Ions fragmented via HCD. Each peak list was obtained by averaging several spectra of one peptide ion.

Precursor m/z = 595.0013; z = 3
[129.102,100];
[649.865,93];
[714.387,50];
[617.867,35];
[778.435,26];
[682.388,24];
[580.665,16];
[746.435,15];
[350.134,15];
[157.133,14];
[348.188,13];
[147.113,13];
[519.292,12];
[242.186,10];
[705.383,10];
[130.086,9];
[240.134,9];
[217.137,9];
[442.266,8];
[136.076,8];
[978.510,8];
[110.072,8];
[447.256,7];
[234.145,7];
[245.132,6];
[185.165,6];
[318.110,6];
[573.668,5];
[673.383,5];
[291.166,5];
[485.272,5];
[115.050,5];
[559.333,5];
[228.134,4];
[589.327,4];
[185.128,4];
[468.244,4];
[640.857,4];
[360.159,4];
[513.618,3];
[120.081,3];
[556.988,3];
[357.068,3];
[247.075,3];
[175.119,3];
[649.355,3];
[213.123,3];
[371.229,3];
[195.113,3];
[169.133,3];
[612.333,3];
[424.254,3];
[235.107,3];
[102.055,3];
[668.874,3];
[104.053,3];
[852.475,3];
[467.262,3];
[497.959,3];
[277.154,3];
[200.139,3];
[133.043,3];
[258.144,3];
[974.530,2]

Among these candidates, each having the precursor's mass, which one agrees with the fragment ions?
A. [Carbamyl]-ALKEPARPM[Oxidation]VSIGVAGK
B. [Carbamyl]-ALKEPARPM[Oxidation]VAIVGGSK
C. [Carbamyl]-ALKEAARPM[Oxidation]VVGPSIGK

B fits best. Matched b and y ions: 9 for A, 14 for B and 7 for C.

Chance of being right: 0.98
Annotated peaks: imm. E (102.055) | imm. M (104.053) | b_1+ (115.050) | y_1-H2O+ (129.102) | y_1-NH3+ (130.086) | y_1+ (147.113) | internal-AI-CO (157.133) | internal-AI (185.128) | a_2+ (200.139) | b_2+ (228.134) | y_2+ (234.145) | internal-KE-H2O (240.134) | internal-LK (242.186) | internal-KE (258.144) | y_3+ (291.166) | y_4+ (348.188) | internal-LKE (371.229) | y_5+ (447.256) | b_4-H2O+ (467.262) | b_4-NH3+ (468.244) | b_4+ (485.272) | y_15+++ (519.292) | y_16+++ (556.988) | precursor-CH4SO+++ (573.668) | precursor-NH3+++ (589.327) | b_11++ (612.333) | y_13-CH4SO++ (617.867) | y_13-H2O++ (640.857) | y_13++ (649.865) | b_12++ (668.874) | y_14-CH4SO++ (682.388) | y_14-H2O++ (705.383) | y_14++ (714.387) | y_15-CH4SO++ (746.435) | y_15++ (778.435) | y_10+ (974.530)